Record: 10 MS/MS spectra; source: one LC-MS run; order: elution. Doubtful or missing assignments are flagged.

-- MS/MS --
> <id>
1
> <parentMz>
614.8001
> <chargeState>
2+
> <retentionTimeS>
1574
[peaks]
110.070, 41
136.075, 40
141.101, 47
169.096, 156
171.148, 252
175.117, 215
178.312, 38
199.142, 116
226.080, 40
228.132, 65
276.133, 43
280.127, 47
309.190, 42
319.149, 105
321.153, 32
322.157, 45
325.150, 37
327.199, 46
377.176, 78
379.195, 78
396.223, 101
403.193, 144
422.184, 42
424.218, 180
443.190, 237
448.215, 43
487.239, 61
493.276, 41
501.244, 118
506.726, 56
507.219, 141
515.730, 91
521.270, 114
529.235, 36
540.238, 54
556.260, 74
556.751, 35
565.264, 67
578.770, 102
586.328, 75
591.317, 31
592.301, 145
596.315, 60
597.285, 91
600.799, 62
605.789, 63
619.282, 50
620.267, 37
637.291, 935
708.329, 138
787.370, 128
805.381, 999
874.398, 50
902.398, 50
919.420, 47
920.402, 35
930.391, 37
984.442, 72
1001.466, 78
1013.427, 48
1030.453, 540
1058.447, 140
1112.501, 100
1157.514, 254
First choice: VVQN[Ammonia-loss]PAPYSDR (0.60); VVQ[Ammonia-loss]NPAPYSDR (0.15)
These differ only in where the modification sits.
Ion assignments for the leading candidate: 175.117 is y1; 377.176 is y3; 540.238 is y4; 637.291 is y5; 319.149 is y5^2; 708.329 is y6; 805.381 is y7; 403.193 is y7^2; 902.398 is y8; 1030.453 is y9; 515.730 is y9^2; 565.264 is y10^2; 199.142 is b2; 327.199 is b3; 424.218 is b4; 521.270 is b5; 592.301 is b6; 619.282 is y5-H2O; 620.267 is y5-NH3; 787.370 is y7-H2O; 443.190 is y8-NH3^2; 1013.427 is y9-NH3; 506.726 is y9-H2O^2; 507.219 is y9-NH3^2; 1112.501 is y10-NH3; 556.260 is y10-H2O^2; 556.751 is y10-NH3^2; 309.190 is b3-H2O; 171.148 is a2; 396.223 is a4; 493.276 is a5; 605.789 is precursor-H2O^2; 141.101 is int PA-CO; 169.096 is int PA; 226.080 is int QN[Ammonia-loss]; 228.132 is int VQ; 325.150 is int VQN[Ammonia-loss]; 136.075 is immonium Y

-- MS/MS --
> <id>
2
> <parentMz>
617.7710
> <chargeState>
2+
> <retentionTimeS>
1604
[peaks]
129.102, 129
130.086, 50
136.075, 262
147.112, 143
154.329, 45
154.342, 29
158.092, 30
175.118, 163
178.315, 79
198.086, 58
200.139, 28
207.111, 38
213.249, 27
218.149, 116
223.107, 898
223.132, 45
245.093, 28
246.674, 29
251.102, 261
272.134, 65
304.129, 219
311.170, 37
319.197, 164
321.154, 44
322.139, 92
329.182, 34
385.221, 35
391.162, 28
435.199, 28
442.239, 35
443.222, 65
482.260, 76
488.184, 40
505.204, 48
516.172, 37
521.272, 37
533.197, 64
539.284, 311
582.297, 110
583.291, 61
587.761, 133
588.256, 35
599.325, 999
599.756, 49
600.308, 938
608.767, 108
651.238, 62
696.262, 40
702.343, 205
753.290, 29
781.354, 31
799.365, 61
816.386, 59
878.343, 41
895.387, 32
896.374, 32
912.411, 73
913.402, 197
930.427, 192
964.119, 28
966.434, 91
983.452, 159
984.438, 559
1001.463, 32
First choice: SYAN[Ammonia-loss]NYGYTAK (0.60); SYANN[Ammonia-loss]YGYTAK (0.15)
These differ only in where the modification sits.
Ion assignments for the leading candidate: 147.112 is y1; 218.149 is y2; 319.197 is y3; 482.260 is y4; 539.284 is y5; 702.343 is y6; 816.386 is y7; 913.402 is y8; 984.438 is y9; 251.102 is b2; 322.139 is b3; 533.197 is b5; 696.262 is b6; 129.102 is y1-H2O; 130.086 is y1-NH3; 200.139 is y2-H2O; 521.272 is y5-H2O; 799.365 is y7-NH3; 895.387 is y8-H2O; 896.374 is y8-NH3; 966.434 is y9-H2O; 304.129 is b3-H2O; 516.172 is b5-NH3; 223.107 is a2; 505.204 is a5; 608.767 is precursor-H2O^2; 136.075 is immonium Y

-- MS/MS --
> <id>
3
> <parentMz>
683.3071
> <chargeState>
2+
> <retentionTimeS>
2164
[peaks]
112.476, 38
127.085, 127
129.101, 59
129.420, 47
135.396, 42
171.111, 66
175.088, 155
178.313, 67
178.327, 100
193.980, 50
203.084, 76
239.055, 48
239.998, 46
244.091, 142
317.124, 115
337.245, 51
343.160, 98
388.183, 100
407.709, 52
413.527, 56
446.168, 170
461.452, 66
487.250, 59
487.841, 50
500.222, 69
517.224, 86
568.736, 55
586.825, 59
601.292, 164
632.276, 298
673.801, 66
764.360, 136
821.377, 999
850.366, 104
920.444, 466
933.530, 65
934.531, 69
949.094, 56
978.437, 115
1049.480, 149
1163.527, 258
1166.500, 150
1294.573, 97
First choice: AMNEVGYNVN[Ammonia-loss]GSK (0.70)
Ion assignments: 388.183 is y4; 487.250 is y5; 601.292 is y6; 764.360 is y7; 821.377 is y8; 920.444 is y9; 1049.480 is y10; 1163.527 is y11; 1294.573 is y12; 203.084 is b2; 317.124 is b3; 446.168 is b4; 978.437 is b9; 129.101 is y1-H2O; 175.088 is a2; 244.091 is int NE; 343.160 is int NEV

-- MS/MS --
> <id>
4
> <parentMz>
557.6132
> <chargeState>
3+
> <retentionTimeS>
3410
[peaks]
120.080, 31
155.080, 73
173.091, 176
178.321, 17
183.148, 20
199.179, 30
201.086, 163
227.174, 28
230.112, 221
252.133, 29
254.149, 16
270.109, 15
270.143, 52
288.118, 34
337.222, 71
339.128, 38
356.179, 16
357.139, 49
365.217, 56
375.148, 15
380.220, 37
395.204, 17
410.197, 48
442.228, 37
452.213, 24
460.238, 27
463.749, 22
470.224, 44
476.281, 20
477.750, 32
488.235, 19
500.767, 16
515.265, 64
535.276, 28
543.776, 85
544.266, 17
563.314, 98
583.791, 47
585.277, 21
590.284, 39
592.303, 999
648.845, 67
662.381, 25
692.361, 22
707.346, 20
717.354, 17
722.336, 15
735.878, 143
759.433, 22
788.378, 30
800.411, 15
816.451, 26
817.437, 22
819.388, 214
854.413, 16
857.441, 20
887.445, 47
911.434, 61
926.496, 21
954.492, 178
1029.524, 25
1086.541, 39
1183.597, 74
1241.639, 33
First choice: AESSLPGPLPHFAHPN (0.99)
PTMs: none; Chemical formula: C76H111N21O22; Calculated mass: 1669.8213 Da; Backbone bonds with an ion: 9 of 15
Ion assignments: 230.112 is y2; 722.336 is y6; 819.388 is y7; 410.197 is y7^2; 1029.524 is y9; 515.265 is y9^2; 1183.597 is y11; 592.303 is y11^2; 648.845 is y12^2; 692.361 is y13^2; 735.878 is y14^2; 201.086 is b2; 288.118 is b3; 375.148 is b4; 488.235 is b5; 1086.541 is b11; 543.776 is b11^2; 583.791 is y11-NH3^2; 270.109 is b3-H2O; 357.139 is b4-H2O; 470.224 is b5-H2O; 173.091 is a2; 460.238 is a5; 155.080 is int PG; 252.133 is int PGP; 365.217 is int LPGP; 590.284 is int PHFAH; 120.080 is immonium F

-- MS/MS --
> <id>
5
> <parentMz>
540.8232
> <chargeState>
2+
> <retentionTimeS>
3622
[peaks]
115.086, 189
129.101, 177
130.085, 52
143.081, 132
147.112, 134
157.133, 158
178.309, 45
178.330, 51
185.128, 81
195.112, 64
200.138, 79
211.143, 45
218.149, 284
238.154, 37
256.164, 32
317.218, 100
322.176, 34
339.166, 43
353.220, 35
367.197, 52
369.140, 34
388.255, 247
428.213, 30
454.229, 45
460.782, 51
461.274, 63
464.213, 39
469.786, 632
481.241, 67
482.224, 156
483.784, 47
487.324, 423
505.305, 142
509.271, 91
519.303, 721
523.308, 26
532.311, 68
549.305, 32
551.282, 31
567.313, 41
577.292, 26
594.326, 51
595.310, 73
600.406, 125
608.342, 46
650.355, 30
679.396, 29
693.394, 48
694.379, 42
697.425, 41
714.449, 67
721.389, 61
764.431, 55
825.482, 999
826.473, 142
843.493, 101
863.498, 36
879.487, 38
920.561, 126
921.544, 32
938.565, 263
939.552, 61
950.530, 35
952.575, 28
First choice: AALE[Dehydrated]NLVAVAK (0.85)
PTMs: dehydration on E4; Chemical formula: C49H85N13O14; Calculated mass: 1079.6339 Da; Backbone bonds with an ion: 10 of 10
Ion assignments: 147.112 is y1; 218.149 is y2; 317.218 is y3; 388.255 is y4; 487.324 is y5; 600.406 is y6; 714.449 is y7; 825.482 is y8; 938.565 is y9; 469.786 is y9^2; 505.305 is y10^2; 143.081 is b2; 256.164 is b3; 367.197 is b4; 481.241 is b5; 594.326 is b6; 693.394 is b7; 764.431 is b8; 863.498 is b9; 129.101 is y1-H2O; 130.085 is y1-NH3; 200.138 is y2-H2O; 697.425 is y7-NH3; 920.561 is y9-H2O; 921.544 is y9-NH3; 460.782 is y9-H2O^2; 461.274 is y9-NH3^2; 238.154 is b3-H2O; 464.213 is b5-NH3; 577.292 is b6-NH3; 115.086 is a2; 532.311 is precursor-NH3^2; 157.133 is int AL-CO; 185.128 is int AL; 339.166 is int LE[Dehydrated]N

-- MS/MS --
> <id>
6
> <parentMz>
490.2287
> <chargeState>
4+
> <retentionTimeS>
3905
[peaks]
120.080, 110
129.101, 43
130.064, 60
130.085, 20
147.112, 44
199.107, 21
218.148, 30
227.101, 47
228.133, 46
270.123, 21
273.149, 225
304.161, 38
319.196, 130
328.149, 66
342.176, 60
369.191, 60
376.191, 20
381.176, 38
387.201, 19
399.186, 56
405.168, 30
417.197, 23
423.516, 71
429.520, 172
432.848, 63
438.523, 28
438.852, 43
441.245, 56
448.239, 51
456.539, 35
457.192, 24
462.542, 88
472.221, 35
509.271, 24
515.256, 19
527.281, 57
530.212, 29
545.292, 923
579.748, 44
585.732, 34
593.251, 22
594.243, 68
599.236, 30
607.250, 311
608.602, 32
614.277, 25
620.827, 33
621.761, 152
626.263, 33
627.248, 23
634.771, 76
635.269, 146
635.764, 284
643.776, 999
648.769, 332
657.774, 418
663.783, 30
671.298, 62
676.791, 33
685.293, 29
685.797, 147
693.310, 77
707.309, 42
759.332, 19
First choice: VQNVFTGEWNTVPETAK and a calcium ion in place of two protons (+37.947 Da), position not fixed by the fragments (0.90)
Ion assignments: 147.112 is y1; 218.148 is y2; 319.196 is y3; 448.239 is y4; 545.292 is y5; 273.149 is y5^2; 635.269 is y11^2; 685.797 is y12^2; 759.332 is y13^2; 228.133 is b2; 342.176 is b3; 441.245 is b4; 129.101 is y1-H2O; 130.085 is y1-NH3; 527.281 is y5-H2O; 626.263 is y11-H2O^2; 676.791 is y12-H2O^2; 328.149 is int PET; 399.186 is int PETA; 120.080 is immonium F

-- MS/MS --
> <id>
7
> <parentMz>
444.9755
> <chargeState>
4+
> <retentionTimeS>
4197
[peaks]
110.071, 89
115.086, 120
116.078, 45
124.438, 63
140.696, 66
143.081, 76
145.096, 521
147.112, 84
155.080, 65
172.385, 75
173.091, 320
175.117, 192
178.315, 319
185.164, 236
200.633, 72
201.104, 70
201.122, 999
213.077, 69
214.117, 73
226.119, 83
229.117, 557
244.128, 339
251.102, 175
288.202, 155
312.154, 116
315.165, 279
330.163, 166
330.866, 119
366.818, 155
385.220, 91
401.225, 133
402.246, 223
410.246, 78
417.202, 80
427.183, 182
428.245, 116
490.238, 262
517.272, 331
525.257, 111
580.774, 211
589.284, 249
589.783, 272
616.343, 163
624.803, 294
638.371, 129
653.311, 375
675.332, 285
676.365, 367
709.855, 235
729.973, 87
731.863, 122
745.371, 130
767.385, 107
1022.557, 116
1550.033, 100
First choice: no reliable match

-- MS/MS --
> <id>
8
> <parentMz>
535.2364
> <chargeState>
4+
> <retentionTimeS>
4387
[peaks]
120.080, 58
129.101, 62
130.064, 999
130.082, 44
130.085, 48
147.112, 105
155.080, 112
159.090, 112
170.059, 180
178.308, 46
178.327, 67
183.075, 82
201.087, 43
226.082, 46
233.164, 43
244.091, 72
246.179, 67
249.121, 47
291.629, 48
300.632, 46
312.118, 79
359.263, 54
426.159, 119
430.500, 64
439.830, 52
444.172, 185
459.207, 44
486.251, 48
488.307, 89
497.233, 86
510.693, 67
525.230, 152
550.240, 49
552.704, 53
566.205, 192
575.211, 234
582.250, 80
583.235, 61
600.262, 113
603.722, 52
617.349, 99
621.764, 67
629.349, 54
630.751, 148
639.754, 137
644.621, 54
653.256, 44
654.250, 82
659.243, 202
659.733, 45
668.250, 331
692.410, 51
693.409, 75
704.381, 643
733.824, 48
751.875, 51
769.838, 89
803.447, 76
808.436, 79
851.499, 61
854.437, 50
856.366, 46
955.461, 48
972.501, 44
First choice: EAENVGPAQAEWVSEELVK, carrying an iron(III) ion in place of three protons (+52.911 Da) at an undetermined site (0.90)
Ion assignments: 147.112 is y1; 246.179 is y2; 359.263 is y3; 488.307 is y4; 617.349 is y5; 704.381 is y6; 803.447 is y7; 621.764 is y10^2; 769.838 is y13^2; 201.087 is b2; 444.172 is b4; 600.262 is b6; 129.101 is y1-H2O; 130.085 is y1-NH3; 972.501 is y8-NH3; 183.075 is b2-H2O; 312.118 is b3-H2O; 426.159 is b4-H2O; 525.230 is b5-H2O; 582.250 is b6-H2O; 583.235 is b6-NH3; 459.207 is int SEEL; 159.090 is immonium W

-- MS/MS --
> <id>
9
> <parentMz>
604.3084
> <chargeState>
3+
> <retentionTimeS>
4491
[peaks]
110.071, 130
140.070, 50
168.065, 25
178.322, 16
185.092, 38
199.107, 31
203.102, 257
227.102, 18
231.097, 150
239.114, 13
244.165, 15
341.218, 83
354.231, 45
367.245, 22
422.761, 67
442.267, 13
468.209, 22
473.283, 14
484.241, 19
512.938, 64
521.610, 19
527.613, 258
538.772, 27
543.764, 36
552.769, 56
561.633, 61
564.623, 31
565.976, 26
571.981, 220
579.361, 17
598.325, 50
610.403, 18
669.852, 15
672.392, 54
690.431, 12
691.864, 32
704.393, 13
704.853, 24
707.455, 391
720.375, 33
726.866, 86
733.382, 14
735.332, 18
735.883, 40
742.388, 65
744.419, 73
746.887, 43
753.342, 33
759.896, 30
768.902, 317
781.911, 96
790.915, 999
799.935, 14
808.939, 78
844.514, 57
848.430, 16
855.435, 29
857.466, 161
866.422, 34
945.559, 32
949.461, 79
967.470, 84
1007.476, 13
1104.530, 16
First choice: TEPTLIETAIVYTPPK, carrying a calcium ion in place of two protons (+37.947 Da) at an undetermined site (0.90)
Ion assignments: 244.165 is y2; 341.218 is y3; 442.267 is y4; 704.393 is y6; 691.864 is y12^2; 742.388 is y13^2; 790.915 is y14^2; 527.613 is y14^3; 855.435 is y15^2; 231.097 is b2; 733.382 is y13-H2O^2; 781.911 is y14-H2O^2; 203.102 is a2

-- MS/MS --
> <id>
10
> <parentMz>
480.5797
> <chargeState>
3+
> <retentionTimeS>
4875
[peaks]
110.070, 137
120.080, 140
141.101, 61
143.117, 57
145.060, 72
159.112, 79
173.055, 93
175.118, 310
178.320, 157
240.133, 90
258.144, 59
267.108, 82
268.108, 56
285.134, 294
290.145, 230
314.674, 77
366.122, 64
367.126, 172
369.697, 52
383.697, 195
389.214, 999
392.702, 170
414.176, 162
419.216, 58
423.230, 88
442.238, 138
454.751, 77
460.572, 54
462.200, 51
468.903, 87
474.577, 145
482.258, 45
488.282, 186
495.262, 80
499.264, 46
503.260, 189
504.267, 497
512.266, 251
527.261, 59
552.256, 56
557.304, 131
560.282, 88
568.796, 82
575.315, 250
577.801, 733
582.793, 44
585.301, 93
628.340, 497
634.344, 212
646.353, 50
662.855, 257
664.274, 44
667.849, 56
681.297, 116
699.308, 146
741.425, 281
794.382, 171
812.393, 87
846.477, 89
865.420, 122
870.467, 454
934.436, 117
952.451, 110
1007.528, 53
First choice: DGLFHELAS[Dehydrated]VVDR (0.75)
Ion assignments: 175.118 is y1; 290.145 is y2; 389.214 is y3; 488.282 is y4; 557.304 is y5; 628.340 is y6; 314.674 is y6^2; 741.425 is y7; 870.467 is y8; 1007.528 is y9; 504.267 is y9^2; 577.801 is y10^2; 634.344 is y11^2; 423.230 is y11^3; 662.855 is y12^2; 442.238 is y12^3; 173.055 is b2; 699.308 is b6; 812.393 is b7; 952.451 is b9; 495.262 is y9-H2O^2; 568.796 is y10-H2O^2; 552.256 is b5-H2O; 681.297 is b6-H2O; 794.382 is b7-H2O; 865.420 is b8-H2O; 934.436 is b9-H2O; 145.060 is a2; 258.144 is a3; 474.577 is precursor-H2O^3; 240.133 is int AS[Dehydrated]V; 267.108 is int HE; 285.134 is int FH; 414.176 is int FHE; 527.261 is int LFHE; 110.070 is immonium H; 120.080 is immonium F

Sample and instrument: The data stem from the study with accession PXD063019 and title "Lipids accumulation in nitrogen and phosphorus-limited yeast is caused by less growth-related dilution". The study covers Yarrowia lipolytica and Rhodotorula toruloides. Sample conditions: strain: IFO0880; material: cells; method: label-free data-dependent acquisition, Orbitrap Fusion Lumos. Proteins were cut into peptides with trypsin. Peptide fragmentation: HCD.